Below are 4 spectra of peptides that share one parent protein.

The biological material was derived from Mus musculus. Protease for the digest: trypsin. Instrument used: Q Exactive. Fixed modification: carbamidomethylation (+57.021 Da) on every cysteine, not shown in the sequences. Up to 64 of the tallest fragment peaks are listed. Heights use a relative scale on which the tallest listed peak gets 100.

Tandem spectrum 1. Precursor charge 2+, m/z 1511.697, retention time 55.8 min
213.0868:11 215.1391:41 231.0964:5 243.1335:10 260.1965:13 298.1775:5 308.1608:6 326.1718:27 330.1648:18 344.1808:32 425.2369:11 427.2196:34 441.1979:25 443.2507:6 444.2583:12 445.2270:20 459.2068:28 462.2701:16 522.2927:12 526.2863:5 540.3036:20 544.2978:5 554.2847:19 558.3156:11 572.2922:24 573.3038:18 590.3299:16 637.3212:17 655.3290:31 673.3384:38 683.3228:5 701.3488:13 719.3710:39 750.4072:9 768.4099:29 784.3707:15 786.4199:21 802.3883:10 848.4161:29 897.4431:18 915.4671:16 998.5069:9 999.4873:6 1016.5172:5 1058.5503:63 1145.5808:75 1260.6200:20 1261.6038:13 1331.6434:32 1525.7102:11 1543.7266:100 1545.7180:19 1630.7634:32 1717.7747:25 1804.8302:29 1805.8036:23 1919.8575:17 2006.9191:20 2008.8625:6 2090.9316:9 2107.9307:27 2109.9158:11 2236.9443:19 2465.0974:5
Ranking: {"TLETLDLETSDSSSPDADSPLEEQW(ox)LK": "probable, 90%"}
Annotation: y13 at 1543.7266, y9 at 1145.5808, y8 at 1058.5503, b2 at 215.1391, y5 at 719.3710, b6 at 673.3384, b4-H2O at 427.2196, b3 at 344.1808, y11 at 1331.6434, y14 at 1630.7634, b6-H2O at 655.3290, y16 at 1804.8302, y6 at 848.4161, b7-H2O at 768.4099, internal-ETLD at 459.2068, b3-H2O at 326.1718, y19 at 2107.9307, y15 at 1717.7747, b7 at 786.4199, b4 at 445.2270, b5-H2O at 540.3036, y10 at 1260.6200, y20 at 2236.9443, b8-H2O at 897.4431, internal-TLD at 330.1648, y4-NH3 at 573.3038, y17 at 1919.8575, y4 at 590.3299, y3 at 462.2701, b8 at 915.4671, y2 at 260.1965, y3-H2O at 444.2583, internal-PD at 213.0868, y13-H2O at 1525.7102, b5 at 558.3156, internal-LE at 243.1335, b9-H2O at 998.5069, y19-NH3 at 2090.9316, internal-TLDL at 443.2507, internal-SPL at 298.1775, internal-ET at 231.0964, y22 at 2465.0974, b9 at 1016.5172

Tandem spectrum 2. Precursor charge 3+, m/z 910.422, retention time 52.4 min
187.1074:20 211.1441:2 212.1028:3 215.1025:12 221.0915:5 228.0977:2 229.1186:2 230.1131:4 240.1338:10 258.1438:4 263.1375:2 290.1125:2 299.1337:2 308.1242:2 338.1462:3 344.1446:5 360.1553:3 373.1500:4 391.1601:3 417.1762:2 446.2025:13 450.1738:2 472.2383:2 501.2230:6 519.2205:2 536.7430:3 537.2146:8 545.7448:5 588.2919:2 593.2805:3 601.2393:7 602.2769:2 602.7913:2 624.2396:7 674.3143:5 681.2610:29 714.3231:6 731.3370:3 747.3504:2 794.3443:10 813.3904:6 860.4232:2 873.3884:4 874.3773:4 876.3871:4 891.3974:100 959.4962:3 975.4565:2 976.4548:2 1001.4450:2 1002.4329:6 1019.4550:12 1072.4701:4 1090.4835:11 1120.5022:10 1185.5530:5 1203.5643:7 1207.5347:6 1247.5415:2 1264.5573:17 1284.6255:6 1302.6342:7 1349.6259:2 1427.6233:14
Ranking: {"DVEKW(ox)GPFDLVYGSTQPLGSSCDR": "probable, 90%"}
Annotation: y8 at 891.3974, y6 at 681.2610, a2 at 187.1074, y12 at 1264.5573, y13 at 1427.6233, y8^2 at 446.2025, b2 at 215.1025, y9 at 1019.4550, b9 at 1090.4835, internal-EK-H2O at 240.1338, y7 at 794.3443, y10 at 1120.5022, y5 at 624.2396, b11 at 1302.6342, b10 at 1203.5643, y11 at 1207.5347, y9-NH3 at 1002.4329, y9-H2O^2 at 501.2230, b11-H2O at 1284.6255, b9^2 at 545.7448, b3 at 344.1446, b10-H2O at 1185.5530, internal-YG at 221.0915, b5 at 674.3143, internal-TQ at 230.1131, b9-H2O at 1072.4701, y8-H2O at 873.3884, internal-EK at 258.1438, y8-NH3 at 874.3773, internal-PFD at 360.1553, b9-H2O^2 at 536.7430, internal-TQ-H2O at 212.1028, b6 at 731.3370, b10-H2O^2 at 593.2805, internal-GPFD at 417.1762, b8 13C at 976.4548, b4 at 472.2383, internal-PL at 211.1441, y3 at 450.1738, internal-YGS-H2O at 290.1125, internal-YGS at 308.1242, y9-H2O at 1001.4450, y12-NH3 at 1247.5415, internal-VY at 263.1375, internal-VE at 229.1186, b8 at 975.4565

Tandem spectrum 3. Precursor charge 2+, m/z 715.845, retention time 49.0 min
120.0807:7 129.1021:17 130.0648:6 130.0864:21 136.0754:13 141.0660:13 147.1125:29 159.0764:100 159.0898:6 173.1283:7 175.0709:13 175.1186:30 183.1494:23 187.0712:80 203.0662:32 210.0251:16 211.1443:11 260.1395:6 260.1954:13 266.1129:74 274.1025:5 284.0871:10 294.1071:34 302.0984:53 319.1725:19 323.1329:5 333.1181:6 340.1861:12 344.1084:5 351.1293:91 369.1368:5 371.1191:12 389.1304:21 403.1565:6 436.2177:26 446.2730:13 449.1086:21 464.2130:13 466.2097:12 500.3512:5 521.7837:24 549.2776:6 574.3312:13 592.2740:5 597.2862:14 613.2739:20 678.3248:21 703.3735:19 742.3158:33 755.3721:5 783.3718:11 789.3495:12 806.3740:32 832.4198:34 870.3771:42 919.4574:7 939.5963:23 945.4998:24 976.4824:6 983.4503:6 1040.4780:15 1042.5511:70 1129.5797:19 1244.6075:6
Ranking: {"DADSPLEEQWLK": "secure, 99%"}
Annotation: a2 at 159.0764, b2 at 187.0712, y8 at 1042.5511, b3 at 302.0984, y6 at 832.4198, internal-DS at 203.0662, y1 at 147.1125, y8^2 at 521.7837, y7 at 945.4998, internal-PL-CO at 183.1494, y1-NH3 at 130.0864, b4 at 389.1304, y9 at 1129.5797, y5 at 703.3735, y1-H2O at 129.1021, internal-PLEEQ at 597.2862, y4 at 574.3312, internal-DS-CO at 175.0709, y3 at 446.2730, y2 at 260.1954, b4-H2O at 371.1191, internal-PLE at 340.1861, internal-PL at 211.1443, b3-H2O at 284.0871, y10 at 1244.6075, immonium W at 159.0898, a3 at 274.1025

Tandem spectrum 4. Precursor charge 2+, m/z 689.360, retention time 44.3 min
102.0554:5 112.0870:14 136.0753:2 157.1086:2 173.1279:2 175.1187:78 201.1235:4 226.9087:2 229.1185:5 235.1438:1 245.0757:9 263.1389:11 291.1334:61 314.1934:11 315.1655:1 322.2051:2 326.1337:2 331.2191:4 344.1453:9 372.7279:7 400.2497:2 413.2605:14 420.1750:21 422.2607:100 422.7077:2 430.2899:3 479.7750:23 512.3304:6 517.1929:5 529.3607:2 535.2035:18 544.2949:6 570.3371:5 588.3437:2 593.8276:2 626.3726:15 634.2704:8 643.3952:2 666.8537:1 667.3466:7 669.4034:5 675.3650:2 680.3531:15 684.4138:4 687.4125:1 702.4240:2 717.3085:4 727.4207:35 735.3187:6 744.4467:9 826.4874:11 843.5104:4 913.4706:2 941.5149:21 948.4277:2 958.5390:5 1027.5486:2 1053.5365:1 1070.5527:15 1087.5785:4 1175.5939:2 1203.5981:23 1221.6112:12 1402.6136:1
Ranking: {"(fo)-YVEDVTNVVRR": "probable, 85%"}
Annotation: y7^2 at 422.2607, y1 at 175.1187, b2 at 291.1334, y6-NH3 at 727.4207, y8^2 at 479.7750, b10 at 1203.5981, y8-NH3 at 941.5149, b3 at 420.1750, b4 at 535.2035, y9-NH3 at 1070.5527, y5-NH3 at 626.3726, p-H2O^2 at 680.3531, y3-NH3 at 413.2605, immonium R-NH3 at 112.0870, y7-NH3 at 826.4874, a2 at 263.1389, y2-NH3 at 314.1934, internal-ED at 245.0757, y6 at 744.4467, internal-VED at 344.1453, b5 at 634.2704, y6^2 at 372.7279, y9^2 at 544.2949, b6 at 735.3187, y4-NH3 at 512.3304, b4-H2O at 517.1929, immonium E at 102.0554, internal-VE at 229.1185, y8 at 958.5390, y2 at 331.2191, y7 at 843.5104, b6-H2O at 717.3085, internal-VT at 201.1235, y9 at 1087.5785, y3 at 430.2899, y5^2 at 322.2051, b8 at 948.4277, internal-VED-H2O at 326.1337, y10^2 at 593.8276, y4 at 529.3607, y5 at 643.3952, immonium Y at 136.0753, internal-VT-CO at 173.1279, y1-H2O at 157.1086, internal-VTN at 315.1655

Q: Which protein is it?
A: DNA (cytosine-5)-methyltransferase 3-like (Dnmt3l, Q9CWR8).

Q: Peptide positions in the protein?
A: TLETLDLETSDSSSPDADSPLEEQWLK (13-39), DADSPLEEQWLK (28-39), YVEDVTNVVRR (256-266), DVEKWGPFDLVYGSTQPLGSSCDR (267-290).

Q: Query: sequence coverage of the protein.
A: Together they cover 62 out of 421 residues (15%).